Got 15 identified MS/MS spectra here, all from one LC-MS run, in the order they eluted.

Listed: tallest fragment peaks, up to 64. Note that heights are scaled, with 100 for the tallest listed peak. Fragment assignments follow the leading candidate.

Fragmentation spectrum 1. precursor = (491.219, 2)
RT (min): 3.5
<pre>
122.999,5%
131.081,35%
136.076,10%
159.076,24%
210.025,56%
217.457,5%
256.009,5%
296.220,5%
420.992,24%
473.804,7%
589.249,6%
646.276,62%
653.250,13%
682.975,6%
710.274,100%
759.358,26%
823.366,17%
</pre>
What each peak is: 653.250 [y5], 710.274 [y6 +G], 823.366 [y7 +I], 159.076 [b2 +SA], 646.276 [y6-64], 131.081 [a2]
Proposed sequence: SAIGDDM(+15.99)TR (confidence 90%)
Formula: C37H64N12O17S
Monoisotopic mass: 980.4233 Da
Matched intensity: 62%
Protein match: V-type proton ATPase subunit B (vatB, Q76NU1)

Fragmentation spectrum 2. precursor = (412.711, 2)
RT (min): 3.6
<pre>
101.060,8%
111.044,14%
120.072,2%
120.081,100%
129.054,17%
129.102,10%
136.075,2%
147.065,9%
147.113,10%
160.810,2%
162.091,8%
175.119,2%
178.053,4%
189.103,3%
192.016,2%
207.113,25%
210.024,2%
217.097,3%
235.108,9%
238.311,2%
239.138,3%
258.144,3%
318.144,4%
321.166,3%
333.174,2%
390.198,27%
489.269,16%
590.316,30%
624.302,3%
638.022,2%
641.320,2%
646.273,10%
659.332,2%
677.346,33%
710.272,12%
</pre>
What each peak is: 147.113 [y1 +K], 333.174 [y3 +GE], 390.198 [y4 +G], 489.269 [y5 +V], 590.316 [y6 +T], 677.346 [y7 +S], 235.108 [b2 +FS], 129.102 [y1-18], 258.144 [y2-18], 659.332 [y7-18], 217.097 [b2-18], 318.144 [b3-18], 207.113 [a2], 120.081 [immonium F]
Proposed sequence: FSTVGGEK (confidence 99%)
Formula: C36H57N9O13
Monoisotopic mass: 823.4076 Da
Matched intensity: 71%
Protein match: Catalase-A (catA, O77229)

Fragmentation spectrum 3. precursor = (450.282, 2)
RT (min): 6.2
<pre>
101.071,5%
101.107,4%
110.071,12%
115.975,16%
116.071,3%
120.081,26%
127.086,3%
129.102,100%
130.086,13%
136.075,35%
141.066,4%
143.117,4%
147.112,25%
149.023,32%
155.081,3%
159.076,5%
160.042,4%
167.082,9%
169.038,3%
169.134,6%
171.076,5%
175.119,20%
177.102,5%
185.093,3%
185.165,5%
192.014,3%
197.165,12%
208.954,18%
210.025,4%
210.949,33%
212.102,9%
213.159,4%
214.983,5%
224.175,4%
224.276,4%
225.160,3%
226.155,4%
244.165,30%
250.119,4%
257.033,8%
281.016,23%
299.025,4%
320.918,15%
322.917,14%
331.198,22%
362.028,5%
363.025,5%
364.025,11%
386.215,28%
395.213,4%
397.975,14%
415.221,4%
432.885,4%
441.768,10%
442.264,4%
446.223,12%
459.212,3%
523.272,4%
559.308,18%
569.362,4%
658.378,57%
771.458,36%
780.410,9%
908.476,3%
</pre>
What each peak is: 147.112 [y1 +K], 244.165 [y2 +P], 331.198 [y3 +S], 446.223 [y4 +D], 559.308 [y5 +L], 658.378 [y6 +V], 771.458 [y7 +L], 569.362 [b5], 129.102 [y1-18], 130.086 [y1-17], 226.155 [y2-18], 224.175 [b2-18], 225.160 [b2-17], 101.107 [a1], 441.768 [p-17^2+], 415.221 [internal-VLDS]
Proposed sequence: KLVLDSPK (confidence 99%)
Formula: C41H74N10O12
Monoisotopic mass: 898.5488 Da
Matched intensity: 43%
Protein match: Protein disulfide-isomerase 2 (pdi2, Q54EN4)

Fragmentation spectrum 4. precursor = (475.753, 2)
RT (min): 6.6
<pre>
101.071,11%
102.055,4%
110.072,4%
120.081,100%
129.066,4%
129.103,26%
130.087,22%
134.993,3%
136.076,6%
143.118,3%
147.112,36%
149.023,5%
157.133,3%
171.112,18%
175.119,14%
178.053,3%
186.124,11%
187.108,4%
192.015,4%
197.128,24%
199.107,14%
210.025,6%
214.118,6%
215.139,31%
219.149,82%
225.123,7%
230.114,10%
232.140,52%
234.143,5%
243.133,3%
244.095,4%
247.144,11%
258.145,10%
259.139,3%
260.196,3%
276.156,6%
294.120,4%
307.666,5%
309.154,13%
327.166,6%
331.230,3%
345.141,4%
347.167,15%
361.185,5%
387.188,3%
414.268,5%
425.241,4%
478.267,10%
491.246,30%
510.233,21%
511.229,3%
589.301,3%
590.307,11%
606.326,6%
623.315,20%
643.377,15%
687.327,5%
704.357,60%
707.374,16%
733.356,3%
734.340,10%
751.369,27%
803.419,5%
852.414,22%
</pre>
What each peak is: 147.112 [y1 +K], 276.156 [y2 +E], 491.246 [y4 +SQ], 590.307 [y5 +V], 704.357 [y6 +N], 803.419 [y7 +V], 247.144 [b2 +FV], 361.185 [b3 +N], 129.103 [y1-18], 130.087 [y1-17], 258.145 [y2-18], 387.188 [y3-17], 687.327 [y6-17], 219.149 [a2], 186.124 [internal-VN-28], 187.108 [internal-VS], 214.118 [internal-VN], 345.141 [internal-SQE], 101.071 [immonium Q], 102.055 [immonium E], 120.081 [immonium F]
Proposed sequence: FVNVSQEK (confidence 90%)
Formula: C42H67N11O14
Monoisotopic mass: 949.4869 Da
Matched intensity: 51%
Protein match: Aspartate--tRNA ligase, cytoplasmic 1 (aspS1, Q75JQ1)

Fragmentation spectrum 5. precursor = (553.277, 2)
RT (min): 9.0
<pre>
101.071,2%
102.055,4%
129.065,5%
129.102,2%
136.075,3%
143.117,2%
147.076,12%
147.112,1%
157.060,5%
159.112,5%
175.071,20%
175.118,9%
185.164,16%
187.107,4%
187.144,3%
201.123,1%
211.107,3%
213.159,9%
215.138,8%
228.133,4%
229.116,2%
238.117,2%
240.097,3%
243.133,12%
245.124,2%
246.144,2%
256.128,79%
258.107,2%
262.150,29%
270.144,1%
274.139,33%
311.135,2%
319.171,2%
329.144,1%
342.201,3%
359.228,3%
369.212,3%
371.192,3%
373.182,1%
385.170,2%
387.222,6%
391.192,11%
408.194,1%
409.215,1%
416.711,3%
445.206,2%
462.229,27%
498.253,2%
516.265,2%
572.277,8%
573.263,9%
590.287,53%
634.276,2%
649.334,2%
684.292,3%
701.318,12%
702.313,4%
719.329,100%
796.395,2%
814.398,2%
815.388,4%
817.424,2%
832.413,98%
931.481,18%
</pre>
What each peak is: 175.118 [y1 +R], 262.150 [y2 +S], 391.192 [y3 +E], 462.229 [y4 +A], 590.287 [y5 +Q], 719.329 [y6 +E], 832.413 [y7 +L], 416.711 [y7^2+], 931.481 [y8 +V], 175.071 [b2 +SS], 274.139 [b3 +V], 387.222 [b4 +L], 516.265 [b5 +E], 245.124 [y2-17], 373.182 [y3-18], 445.206 [y4-17], 572.277 [y5-18], 573.263 [y5-17], 701.318 [y6-18], 814.398 [y7-18], 815.388 [y7-17], 408.194 [y7-17^2+], 157.060 [b2-18], 256.128 [b3-18], 369.212 [b4-18], 498.253 [b5-18], 147.076 [a2], 246.144 [a3], 359.228 [a4], 159.112 [internal-SV-28], 185.164 [internal-VL-28], 187.107 [internal-SV], 213.159 [internal-VL], 215.138 [internal-LE-28], 240.097 [internal-EQ-18], 243.133 [internal-LE], 258.107 [internal-EQ], 311.135 [internal-EQA-18], 329.144 [internal-EQA], 342.201 [internal-VLE], 371.192 [internal-LEQ], 101.071 [immonium Q], 102.055 [immonium E]
Proposed sequence: SSVLEQAESR (confidence 99%)
Formula: C44H76N14O19
Monoisotopic mass: 1104.5411 Da
Matched intensity: 93%
Protein match: Mitochondrial-processing peptidase subunit alpha-2 (mppA2, Q54F93)

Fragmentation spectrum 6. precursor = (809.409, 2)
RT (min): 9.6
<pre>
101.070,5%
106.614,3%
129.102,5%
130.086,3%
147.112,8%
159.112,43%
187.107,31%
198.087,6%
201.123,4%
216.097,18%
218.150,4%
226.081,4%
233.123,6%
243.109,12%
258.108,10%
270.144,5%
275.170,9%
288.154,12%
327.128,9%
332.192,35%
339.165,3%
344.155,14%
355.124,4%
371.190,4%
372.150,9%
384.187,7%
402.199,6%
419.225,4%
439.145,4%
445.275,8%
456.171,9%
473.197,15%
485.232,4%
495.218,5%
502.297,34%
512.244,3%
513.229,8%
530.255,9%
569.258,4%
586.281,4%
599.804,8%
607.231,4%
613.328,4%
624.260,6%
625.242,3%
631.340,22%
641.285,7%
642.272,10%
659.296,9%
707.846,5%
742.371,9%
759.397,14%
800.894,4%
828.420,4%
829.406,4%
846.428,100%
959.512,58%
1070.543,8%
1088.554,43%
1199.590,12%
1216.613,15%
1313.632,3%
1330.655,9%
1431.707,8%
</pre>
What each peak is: 147.112 [y1 +K], 218.150 [y2 +A], 275.170 [y3 +G], 332.192 [y4 +G], 445.275 [y5 +L], 502.297 [y6 +G], 631.340 [y7 +E], 759.397 [y8 +Q], 846.428 [y9 +S], 959.512 [y10 +I], 1088.554 [y11 +E], 1216.613 [y12 +Q], 1330.655 [y13 +N], 1431.707 [y14 +T], 187.107 [b2 +SV], 288.154 [b3 +T], 402.199 [b4 +N], 530.255 [b5 +Q], 659.296 [b6 +E], 129.102 [y1-18], 130.086 [y1-17], 201.123 [y2-17], 613.328 [y7-18], 742.371 [y8-17], 828.420 [y9-18], 829.406 [y9-17], 1070.543 [y11-18], 1199.590 [y12-17], 599.804 [y12-18^2+], 1313.632 [y13-17], 707.846 [y14-17^2+], 270.144 [b3-18], 384.187 [b4-18], 512.244 [b5-18], 513.229 [b5-17], 641.285 [b6-18], 642.272 [b6-17], 159.112 [a2], 800.894 [p-17^2+], 198.087 [internal-TN-18], 216.097 [internal-TN], 243.109 [internal-NQ], 258.108 [internal-QE], 344.155 [internal-TNQ], 371.190 [internal-QEI], 372.150 [internal-NQE], 473.197 [internal-TNQE], 485.232 [internal-NQEI], 101.070 [immonium Q]
Proposed sequence: SVTNQEISQEGLGGAK (confidence 99%)
Formula: C66H112N20O27
Monoisotopic mass: 1616.8006 Da
Matched intensity: 91%
Protein match: Propionyl-CoA carboxylase beta chain, mitochondrial (pccB, Q8T131)

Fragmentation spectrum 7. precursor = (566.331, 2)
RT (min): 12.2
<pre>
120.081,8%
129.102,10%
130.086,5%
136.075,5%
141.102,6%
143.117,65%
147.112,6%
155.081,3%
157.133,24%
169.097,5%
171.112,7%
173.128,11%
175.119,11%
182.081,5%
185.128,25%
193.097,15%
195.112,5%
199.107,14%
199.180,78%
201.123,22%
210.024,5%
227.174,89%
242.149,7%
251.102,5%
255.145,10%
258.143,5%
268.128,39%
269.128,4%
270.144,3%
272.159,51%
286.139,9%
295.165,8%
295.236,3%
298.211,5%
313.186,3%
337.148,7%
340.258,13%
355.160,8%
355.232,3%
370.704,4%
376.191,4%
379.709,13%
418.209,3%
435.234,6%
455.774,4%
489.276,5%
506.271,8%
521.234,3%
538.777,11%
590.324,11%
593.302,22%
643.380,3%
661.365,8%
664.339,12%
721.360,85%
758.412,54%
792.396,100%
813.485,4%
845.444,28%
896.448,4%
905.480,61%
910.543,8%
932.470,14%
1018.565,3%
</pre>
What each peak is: 175.119 [y1 +R], 435.234 [y3 +YP], 506.271 [y4 +A], 593.302 [y5 +S], 664.339 [y6 +A], 721.360 [y7 +G], 792.396 [y8 +A], 905.480 [y9 +I], 1018.565 [y10 +L], 227.174 [b2 +LL], 340.258 [b3 +I], 255.145 [y2-17], 418.209 [y3-17], 199.180 [a2], 157.133 [internal-IA-28], 185.128 [internal-IA], 242.149 [internal-IAG], 298.211 [internal-LIA], 313.186 [internal-IAGA], 355.232 [internal-LIAG], 136.075 [immonium Y]
Proposed sequence: LLIAGASAYPR (confidence 99%)
Formula: C52H86N14O14
Monoisotopic mass: 1130.6448 Da
Matched intensity: 53%
Protein match: Serine hydroxymethyltransferase 2 (shmt2, Q54EW1)

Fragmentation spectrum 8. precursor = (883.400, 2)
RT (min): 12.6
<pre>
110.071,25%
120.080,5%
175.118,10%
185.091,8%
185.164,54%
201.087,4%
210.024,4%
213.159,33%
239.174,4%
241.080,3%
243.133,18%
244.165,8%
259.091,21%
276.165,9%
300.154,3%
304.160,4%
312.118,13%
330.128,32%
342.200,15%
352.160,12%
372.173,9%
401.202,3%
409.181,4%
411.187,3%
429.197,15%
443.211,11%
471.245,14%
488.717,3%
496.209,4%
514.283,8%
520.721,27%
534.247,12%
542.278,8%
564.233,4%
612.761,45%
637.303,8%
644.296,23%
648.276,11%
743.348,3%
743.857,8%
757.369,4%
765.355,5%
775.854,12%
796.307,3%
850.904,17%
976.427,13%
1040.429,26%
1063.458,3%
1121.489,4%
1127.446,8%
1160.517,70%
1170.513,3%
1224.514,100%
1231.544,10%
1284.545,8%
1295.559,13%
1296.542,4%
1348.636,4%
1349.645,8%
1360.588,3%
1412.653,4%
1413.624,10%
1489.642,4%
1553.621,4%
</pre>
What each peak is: 175.118 [y1 +R], 276.165 [y2 +T], 534.247 [y4 +EE], 796.307 [y6 +M(+15.99)D], 1040.429 [y8 +PF], 520.721 [y8^2+], 1127.446 [y9 +S], 564.233 [y9^2+], 1224.514 [y10 +P], 612.761 [y10^2+], 1295.559 [y11 +A], 648.276 [y11^2+], 1553.621 [y13 +EE], 213.159 [b2 +VI], 342.200 [b3 +E], 471.245 [b4 +E], 542.278 [b5 +A], 976.427 [y8-64], 488.717 [y8-64^2+], 1063.458 [y9-64], 1160.517 [y10-64], 1231.544 [y11-64], 1360.588 [y12-64], 1489.642 [y13-64], 185.164 [a2], 514.283 [a5], 185.091 [internal-PS], 201.087 [internal-EA], 241.080 [internal-EE-18], 243.133 [internal-IE], 259.091 [internal-EE], 312.118 [internal-EEA-18], 330.128 [internal-EEA], 372.173 [internal-IEE], 443.211 [internal-IEEA], 120.080 [immonium F]
Proposed sequence: VIEEAPSPFM(+15.99)DEETR (confidence 99%)
Formula: C75H116N18O29S
Monoisotopic mass: 1764.7876 Da
Matched intensity: 75%
Protein match: propionyl-CoA carboxylase (pccA, Q553S7)

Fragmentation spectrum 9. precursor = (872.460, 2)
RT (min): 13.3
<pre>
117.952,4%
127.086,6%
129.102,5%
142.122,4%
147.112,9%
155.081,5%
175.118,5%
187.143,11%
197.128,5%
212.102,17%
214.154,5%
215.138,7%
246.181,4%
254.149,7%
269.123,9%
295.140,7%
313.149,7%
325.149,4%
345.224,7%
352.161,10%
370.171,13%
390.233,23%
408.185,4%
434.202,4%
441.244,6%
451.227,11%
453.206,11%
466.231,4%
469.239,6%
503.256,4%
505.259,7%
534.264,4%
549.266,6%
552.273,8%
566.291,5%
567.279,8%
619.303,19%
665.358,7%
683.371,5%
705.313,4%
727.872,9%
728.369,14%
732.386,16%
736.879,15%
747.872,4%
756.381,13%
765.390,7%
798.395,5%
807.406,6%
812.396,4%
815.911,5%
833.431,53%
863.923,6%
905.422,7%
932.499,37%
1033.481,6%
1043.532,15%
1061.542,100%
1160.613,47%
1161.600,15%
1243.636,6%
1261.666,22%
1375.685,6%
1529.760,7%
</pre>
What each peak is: 147.112 [y1 +K], 246.181 [y2 +V], 390.233 [y4 +GS], 505.259 [y5 +D], 619.303 [y6 +N], 732.386 [y7 +L], 833.431 [y8 +T], 932.499 [y9 +V], 1061.542 [y10 +E], 1160.613 [y11 +V], 1261.666 [y12 +T], 736.879 [y14^2+ +PN], 1529.760 [y15 +G], 765.390 [y15^2+], 815.911 [y16^2+ +T], 215.138 [b2 +IT], 683.371 [b7], 129.102 [y1-18], 1043.532 [y10-18], 1243.636 [y12-18], 727.872 [y14-18^2+], 728.369 [y14-17^2+], 756.381 [y15-18^2+], 807.406 [y16-17^2+], 197.128 [b2-18], 254.149 [b3-18], 466.231 [b5-17], 566.291 [b6-18], 567.279 [b6-17], 665.358 [b7-18], 187.143 [a2], 127.086 [internal-GP-28], 155.081 [internal-GP], 212.102 [internal-PN], 269.123 [internal-GPN], 295.140 [internal-PNT-18], 313.149 [internal-PNT], 370.171 [internal-TGPN]
Proposed sequence: ITGPNTVEVTLNDGSVK (confidence 99%)
Formula: C74H126N20O28
Monoisotopic mass: 1742.9050 Da
Matched intensity: 78%
Protein match: Dihydrolipoyl dehydrogenase, mitochondrial (lpd, Q54EW8)

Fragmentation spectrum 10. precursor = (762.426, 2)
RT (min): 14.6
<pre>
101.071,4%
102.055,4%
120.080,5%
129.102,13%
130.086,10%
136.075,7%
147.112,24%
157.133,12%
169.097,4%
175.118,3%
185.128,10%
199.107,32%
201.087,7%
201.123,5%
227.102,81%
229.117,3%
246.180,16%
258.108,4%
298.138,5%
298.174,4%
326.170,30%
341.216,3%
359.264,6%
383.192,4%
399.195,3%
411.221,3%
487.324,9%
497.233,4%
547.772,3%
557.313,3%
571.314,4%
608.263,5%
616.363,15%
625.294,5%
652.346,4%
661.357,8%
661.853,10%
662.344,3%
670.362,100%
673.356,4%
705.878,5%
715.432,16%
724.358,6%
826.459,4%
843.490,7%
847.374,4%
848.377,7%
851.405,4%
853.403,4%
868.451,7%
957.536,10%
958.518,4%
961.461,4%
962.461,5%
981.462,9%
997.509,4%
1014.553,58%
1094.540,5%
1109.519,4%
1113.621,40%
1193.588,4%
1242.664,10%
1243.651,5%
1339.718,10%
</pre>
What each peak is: 147.112 [y1 +K], 246.180 [y2 +V], 359.264 [y3 +L], 487.324 [y4 +Q], 616.363 [y5 +E], 715.432 [y6 +V], 843.490 [y7 +Q], 957.536 [y8 +N], 1014.553 [y9 +G], 1113.621 [y10 +V], 557.313 [y10^2+], 1242.664 [y11 +E], 1339.718 [y12 +P], 670.362 [y12^2+], 705.878 [y13^2+ +A], 185.128 [b2 +LA], 411.221 [b4 +PE], 129.102 [y1-18], 130.086 [y1-17], 826.459 [y7-17], 661.357 [y12-18^2+], 661.853 [y12-17^2+], 157.133 [a2], 169.097 [internal-AP], 199.107 [internal-PE-28], 201.123 [internal-EV-28], 227.102 [internal-PE], 229.117 [internal-EV], 258.108 [internal-EQ], 298.138 [internal-APE], 326.170 [internal-PEV], 341.216 [internal-QLV], 383.192 [internal-PEVG], 399.195 [internal-VGNQ], 497.233 [internal-PEVGN], 625.294 [internal-PEVGNQ], 101.071 [immonium Q], 102.055 [immonium E]
Proposed sequence: LAPEVGNQVEQLVK (confidence 99%)
Formula: C67H114N18O22
Monoisotopic mass: 1522.8355 Da
Matched intensity: 83%
Protein match: Adenylyl cyclase-associated protein (cap, P54654)

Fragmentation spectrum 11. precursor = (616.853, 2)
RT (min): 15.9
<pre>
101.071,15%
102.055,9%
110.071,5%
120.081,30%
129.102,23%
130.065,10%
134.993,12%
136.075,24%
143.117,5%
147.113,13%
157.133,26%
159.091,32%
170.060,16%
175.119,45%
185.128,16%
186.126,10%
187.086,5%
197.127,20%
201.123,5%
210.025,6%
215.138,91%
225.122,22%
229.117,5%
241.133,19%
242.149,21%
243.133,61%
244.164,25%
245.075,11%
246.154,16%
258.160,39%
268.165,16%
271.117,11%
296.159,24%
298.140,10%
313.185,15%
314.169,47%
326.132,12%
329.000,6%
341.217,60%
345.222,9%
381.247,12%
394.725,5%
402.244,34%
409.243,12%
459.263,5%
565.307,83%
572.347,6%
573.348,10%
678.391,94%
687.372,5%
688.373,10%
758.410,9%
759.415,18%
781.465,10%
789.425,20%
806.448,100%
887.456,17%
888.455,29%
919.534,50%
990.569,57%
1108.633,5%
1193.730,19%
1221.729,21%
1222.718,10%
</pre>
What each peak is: 175.119 [y1 +R], 246.154 [y2 +A], 345.222 [y3 +V], 402.244 [y4 +G], 565.307 [y5 +Y], 678.391 [y6 +I], 806.448 [y7 +Q], 919.534 [y8 +L], 990.569 [y9 +A], 243.133 [b2 +EL], 314.169 [b3 +A], 789.425 [y7-17], 225.122 [b2-18], 296.159 [b3-18], 409.243 [b4-18], 102.055 [a1], 215.138 [a2], 157.133 [internal-LA-28], 185.128 [internal-LA], 242.149 [internal-LQ], 313.185 [internal-ALQ], 101.071 [immonium Q], 136.075 [immonium Y]
Proposed sequence: ELALQIYGVAR (confidence 99%)
Formula: C56H93N15O16
Monoisotopic mass: 1231.6925 Da
Matched intensity: 60%
Protein match: Probable ATP-dependent RNA helicase ddx18 (ddx18, Q54S03)

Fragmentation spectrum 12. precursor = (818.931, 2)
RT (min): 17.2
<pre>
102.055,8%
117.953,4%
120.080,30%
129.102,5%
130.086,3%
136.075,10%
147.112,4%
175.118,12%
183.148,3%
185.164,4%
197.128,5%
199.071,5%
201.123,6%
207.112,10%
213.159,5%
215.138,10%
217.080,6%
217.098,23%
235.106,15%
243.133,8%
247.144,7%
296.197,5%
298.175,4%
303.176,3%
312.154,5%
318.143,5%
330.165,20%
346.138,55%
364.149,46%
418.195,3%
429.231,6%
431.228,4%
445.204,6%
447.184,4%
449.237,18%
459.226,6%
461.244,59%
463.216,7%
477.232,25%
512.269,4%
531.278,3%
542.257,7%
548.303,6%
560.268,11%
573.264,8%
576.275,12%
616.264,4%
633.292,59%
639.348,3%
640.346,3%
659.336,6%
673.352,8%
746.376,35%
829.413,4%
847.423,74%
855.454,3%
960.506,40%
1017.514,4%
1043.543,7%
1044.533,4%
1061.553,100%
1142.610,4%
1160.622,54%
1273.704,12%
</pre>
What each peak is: 175.118 [y1 +R], 303.176 [y2 +Q], 461.244 [y4 +GT], 576.275 [y5 +D], 633.292 [y6 +G], 746.376 [y7 +L], 847.423 [y8 +T], 960.506 [y9 +L], 1061.553 [y10 +T], 531.278 [y10^2+], 1160.622 [y11 +V], 1273.704 [y12 +I], 235.106 [b2 +FS], 364.149 [b3 +E], 477.232 [b4 +I], 616.264 [y6-17], 829.413 [y8-18], 1043.543 [y10-18], 1044.533 [y10-17], 1142.610 [y11-18], 217.098 [b2-18], 346.138 [b3-18], 459.226 [b4-18], 659.336 [b6-18], 207.112 [a2], 449.237 [a4], 185.164 [internal-IV-28], 197.128 [internal-TL-18], 199.071 [internal-SE-18], 201.123 [internal-VT], 213.159 [internal-IV], 215.138 [internal-TL], 217.080 [internal-SE], 243.133 [internal-EI], 312.154 [internal-SEI-18], 330.165 [internal-SEI], 429.231 [internal-SEIV], 102.055 [immonium E], 120.080 [immonium F]
Proposed sequence: FSEIVTLTLGDGTQR (confidence 99%)
Formula: C71H117N19O25
Monoisotopic mass: 1635.8468 Da
Matched intensity: 86%
Protein match: V-type proton ATPase subunit B (vatB, Q76NU1)

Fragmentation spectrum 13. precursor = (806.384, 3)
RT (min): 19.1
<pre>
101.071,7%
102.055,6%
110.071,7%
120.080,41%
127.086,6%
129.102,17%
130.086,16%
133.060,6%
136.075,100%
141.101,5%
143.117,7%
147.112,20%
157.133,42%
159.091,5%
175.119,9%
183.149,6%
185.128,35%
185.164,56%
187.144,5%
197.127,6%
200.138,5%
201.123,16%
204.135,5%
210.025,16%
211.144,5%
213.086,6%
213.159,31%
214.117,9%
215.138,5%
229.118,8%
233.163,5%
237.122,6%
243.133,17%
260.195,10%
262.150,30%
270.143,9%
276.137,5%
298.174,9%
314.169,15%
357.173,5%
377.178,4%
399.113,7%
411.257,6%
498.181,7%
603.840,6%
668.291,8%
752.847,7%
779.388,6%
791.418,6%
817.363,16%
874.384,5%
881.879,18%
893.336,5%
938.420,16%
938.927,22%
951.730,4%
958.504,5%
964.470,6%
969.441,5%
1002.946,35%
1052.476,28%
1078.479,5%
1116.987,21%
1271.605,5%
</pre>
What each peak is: 175.119 [y1 +R], 262.150 [y2 +S], 377.178 [y3 +D], 893.336 [y7], 752.847 [y12^2+], 817.363 [y13^2+ +E], 881.879 [y14^2+ +E], 938.420 [y15^2+ +L], 1002.946 [y16^2+ +E], 1052.476 [y17^2+ +V], 1116.987 [y18^2+ +E], 185.128 [b2 +AL], 314.169 [b3 +E], 1078.479 [b18^2+], 157.133 [a2], 357.173 [internal-DQL], 101.071 [immonium Q], 102.055 [immonium E], 938.927 [y15^2+ M+1]
Proposed sequence: ALEVELEEVRDQLEEEEDSR (confidence 99%)
Formula: C99H161N27O43
Monoisotopic mass: 2416.1242 Da
Matched intensity: 37%
Protein match: Myosin-2 heavy chain (mhcA, P08799)

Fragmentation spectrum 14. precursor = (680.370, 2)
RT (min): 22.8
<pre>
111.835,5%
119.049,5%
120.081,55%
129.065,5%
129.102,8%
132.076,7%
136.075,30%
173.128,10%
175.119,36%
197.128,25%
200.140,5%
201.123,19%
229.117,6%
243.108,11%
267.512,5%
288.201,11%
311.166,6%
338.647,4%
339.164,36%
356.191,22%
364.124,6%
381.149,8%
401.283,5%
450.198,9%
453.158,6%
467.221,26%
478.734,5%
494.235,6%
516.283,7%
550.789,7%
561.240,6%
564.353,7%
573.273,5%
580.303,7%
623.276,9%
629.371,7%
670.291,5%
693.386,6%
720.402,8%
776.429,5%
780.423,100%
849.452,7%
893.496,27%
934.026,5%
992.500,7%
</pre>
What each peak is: 175.119 [y1 +R], 288.201 [y2 +L], 401.283 [y3 +L], 564.353 [y4 +Y], 693.386 [y5 +E], 780.423 [y6 +S], 893.496 [y7 +I], 339.164 [b3 +(-17.03)-QIN], 467.221 [b4 +Q], 580.303 [b5 +I], 450.198 [b4-17], 197.128 [a2], 311.166 [a3], 173.128 [internal-IS-28], 201.123 [internal-IS], 243.108 [internal-NQ], 356.191 [internal-INQ], 136.075 [immonium Y]
Proposed sequence: (-17.03)-QINQISEYLLR (confidence 99%)
Formula: C61H98N16O19
Monoisotopic mass: 1358.7194 Da
Matched intensity: 65%
Protein match: Dolichyl-diphosphooligosaccharide--protein glycosyltransferase subunit swp1 (swp1, Q54HG9)

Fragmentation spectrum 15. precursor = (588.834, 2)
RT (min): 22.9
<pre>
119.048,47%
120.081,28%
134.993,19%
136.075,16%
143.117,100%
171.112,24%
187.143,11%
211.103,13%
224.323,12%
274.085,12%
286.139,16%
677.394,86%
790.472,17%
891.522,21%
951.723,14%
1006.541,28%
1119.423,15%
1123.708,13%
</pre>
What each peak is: 677.394 [y5], 790.472 [y6 +I], 891.522 [y7 +T], 1006.541 [y8 +D], 171.112 [b2 +GI], 286.139 [b3 +D], 143.117 [a2], 120.081 [immonium F]
Proposed sequence: GIDTIFELLR (confidence 90%)
Formula: C54H89N13O16
Monoisotopic mass: 1175.6550 Da
Matched intensity: 65%
Protein match: DH domain-containing protein (gxcC, Q54P24)

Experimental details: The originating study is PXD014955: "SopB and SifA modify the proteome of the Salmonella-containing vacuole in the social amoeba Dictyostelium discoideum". Species listed for the study: Dictyostelium discoideum and Salmonella enterica subsp. enterica serovar Typhimurium str. 14028S. The study asks how the Salmonella Typhimurium effectors SopB and SifA remodel the Salmonella-containing vacuole in the amoeba Dictyostelium discoideum. Fractions enriched in the vacuoles were isolated from amoebae infected with wild-type, sopB or sifA bacteria and analysed by gel-fractionated shotgun proteomics. Protease: trypsin. MS instrument: Q Exactive | fragmentation: HCD.